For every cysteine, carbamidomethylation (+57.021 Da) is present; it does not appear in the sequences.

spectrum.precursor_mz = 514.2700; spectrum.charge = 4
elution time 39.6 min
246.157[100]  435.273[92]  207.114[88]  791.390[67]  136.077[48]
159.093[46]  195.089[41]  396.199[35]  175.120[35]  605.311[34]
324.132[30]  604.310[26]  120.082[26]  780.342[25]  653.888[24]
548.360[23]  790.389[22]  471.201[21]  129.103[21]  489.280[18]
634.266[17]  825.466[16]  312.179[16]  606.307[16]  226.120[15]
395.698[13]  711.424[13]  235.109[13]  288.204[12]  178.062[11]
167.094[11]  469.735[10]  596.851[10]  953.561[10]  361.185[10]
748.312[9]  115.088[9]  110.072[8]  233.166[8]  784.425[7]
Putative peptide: GHEFYNPQKKNYIFLR (highly likely, 90%)
PTMs: none
Explained intensity: 45%
Organism: Homo sapiens
Observed mass: 2053.051 Da
Assignments: 110.072 -> immonium H | 120.082 -> immonium F | 136.077 -> immonium Y | 167.094 -> a2 | 175.120 -> y1 | 195.089 -> b2 | 226.120 -> int. PQ | 288.204 -> y2 | 324.132 -> b3 | 435.273 -> y3 | 471.201 -> b4 | 548.360 -> y4 | 596.851 -> y9-NH3++ | 606.307 -> b10-H2O++ | 634.266 -> b5 | 653.888 -> y10++ | 711.424 -> y5 | 748.312 -> b6 | 825.466 -> y6 | 953.561 -> y7
Likely also present: SFWDKDAR (2+), giving 235.109 -> b2 | 246.157 -> y2 | 361.185 -> y3 | 489.280 -> y4 | 604.310 -> y5 | 790.389 -> y6

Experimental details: Material from Homo sapiens was analysed. Peptides were produced with trypsin as the protease. Fragmentation used: HCD.